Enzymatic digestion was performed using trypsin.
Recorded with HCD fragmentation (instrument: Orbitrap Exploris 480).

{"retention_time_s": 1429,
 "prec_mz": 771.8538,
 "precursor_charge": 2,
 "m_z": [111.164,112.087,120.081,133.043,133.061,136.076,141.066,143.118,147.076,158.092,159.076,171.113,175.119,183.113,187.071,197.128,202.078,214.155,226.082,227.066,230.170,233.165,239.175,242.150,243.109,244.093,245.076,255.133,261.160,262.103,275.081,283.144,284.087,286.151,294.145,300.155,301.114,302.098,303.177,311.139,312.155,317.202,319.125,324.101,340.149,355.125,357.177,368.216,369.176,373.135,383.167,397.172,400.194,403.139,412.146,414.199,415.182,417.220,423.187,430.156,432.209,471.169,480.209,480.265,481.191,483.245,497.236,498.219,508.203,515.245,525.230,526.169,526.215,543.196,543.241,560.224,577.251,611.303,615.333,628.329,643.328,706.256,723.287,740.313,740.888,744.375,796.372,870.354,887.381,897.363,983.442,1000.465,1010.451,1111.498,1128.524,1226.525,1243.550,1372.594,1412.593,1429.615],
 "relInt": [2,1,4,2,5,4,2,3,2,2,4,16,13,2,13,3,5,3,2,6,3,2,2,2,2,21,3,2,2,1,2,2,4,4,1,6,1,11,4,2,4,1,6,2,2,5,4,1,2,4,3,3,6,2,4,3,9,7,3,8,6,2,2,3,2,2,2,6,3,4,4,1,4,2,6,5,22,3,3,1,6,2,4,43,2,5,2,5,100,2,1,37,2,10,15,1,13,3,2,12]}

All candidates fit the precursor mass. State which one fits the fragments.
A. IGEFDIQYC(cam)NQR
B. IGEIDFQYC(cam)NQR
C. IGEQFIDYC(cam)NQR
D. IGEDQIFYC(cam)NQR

D
Matching b and y ions: 10 for A, 10 for B, 10 for C and 15 for D.

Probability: 99%
Peak assignments: 887.381 y6; 740.313 y5; 1000.465 y7; 577.251 y4; 244.093 internal DQ; 171.113 b2; 1128.524 y8; 1243.550 y9; 175.119 y1; 187.071 internal GE; 1429.615 y11; 302.098 internal GED; 1111.498 y8-NH3; 415.182 b4; 430.156 internal GEDQ; 417.220 y3; 300.155 b3; 543.241 b5; 227.066 internal ED-H2O; 400.194 y3-NH3; 355.125 internal EDQ-H2O; 560.224 y4-NH3; 870.354 y6-NH3; 515.245 a5; 159.076 internal GE-CO; 120.081 imm. F; 373.135 internal EDQ; 303.177 y2; 526.215 b5-NH3; 723.287 y5-NH3; 357.177 internal DQI; 286.151 y2-NH3; 284.087 internal GED-H2O; 136.076 imm. Y; 525.230 b5-H2O; 143.118 a2; 245.076 internal ED; 214.155 internal QI-CO; 1372.594 y10; 397.172 b4-H2O; 324.101 internal YC(cam); 275.081 internal C(cam)N; 133.043 imm. C(cam); 242.150 internal QI; 261.160 internal IF; 403.139 internal C(cam)NQ; 283.144 internal FY-CO; 158.092 y1-NH3; 233.165 internal IF-CO; 471.169 internal FYC(cam); 311.139 internal FY; 1412.593 y11-NH3; 243.109 internal NQ; 983.442 y7-NH3; 112.087 imm. R-NH3; 1226.525 y9-NH3